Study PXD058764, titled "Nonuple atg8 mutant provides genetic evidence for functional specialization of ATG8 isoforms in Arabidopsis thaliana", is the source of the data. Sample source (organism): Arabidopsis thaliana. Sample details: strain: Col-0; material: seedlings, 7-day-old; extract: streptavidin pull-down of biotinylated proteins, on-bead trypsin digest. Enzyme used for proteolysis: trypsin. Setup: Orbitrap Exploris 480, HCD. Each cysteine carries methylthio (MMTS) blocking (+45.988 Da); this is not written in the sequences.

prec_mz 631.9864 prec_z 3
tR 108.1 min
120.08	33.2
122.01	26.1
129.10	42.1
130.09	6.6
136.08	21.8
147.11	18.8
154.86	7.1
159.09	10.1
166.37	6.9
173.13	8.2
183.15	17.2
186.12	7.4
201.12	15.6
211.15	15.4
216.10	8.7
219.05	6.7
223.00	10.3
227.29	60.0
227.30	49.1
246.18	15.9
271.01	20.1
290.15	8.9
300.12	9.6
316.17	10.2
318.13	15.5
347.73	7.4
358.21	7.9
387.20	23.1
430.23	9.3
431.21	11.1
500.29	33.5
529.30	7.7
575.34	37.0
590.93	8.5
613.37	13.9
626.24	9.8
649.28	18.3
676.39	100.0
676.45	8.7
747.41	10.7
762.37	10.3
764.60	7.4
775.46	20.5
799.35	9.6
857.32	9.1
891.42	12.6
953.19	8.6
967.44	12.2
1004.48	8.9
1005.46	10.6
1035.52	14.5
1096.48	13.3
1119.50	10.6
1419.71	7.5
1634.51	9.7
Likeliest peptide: LPAFALCENNVTSEIVK (99%)
Mods: only the fixed ones
Monoisotopic mass: 1892.9376 Da
Error: -0.1 ppm
Cleavages seen: 11 of 16
Measured neutral mass: 1892.937 Da
Residues the ladder does not order: L1-P2, A3-A5, S13-I15
Peak assignments: y1 = 147.11, y2 = 246.18, y5 = 575.34, y6 = 676.39, y7 = 775.46, b2 = 211.15, b5 = 500.29, b6 = 613.37, b7 = 762.37, b8 = 891.42, b9 = 1005.46, b10 = 1119.50, y1-H2O = 129.10, y1-NH3 = 130.09, a2 = 183.15, AFA internal = 290.15, TSE-H2O internal = 300.12, PAF internal = 316.17, TSE internal = 318.13, PAFA internal = 387.20, TSEI internal = 431.21, PAFALC internal = 649.28, Imm-F = 120.08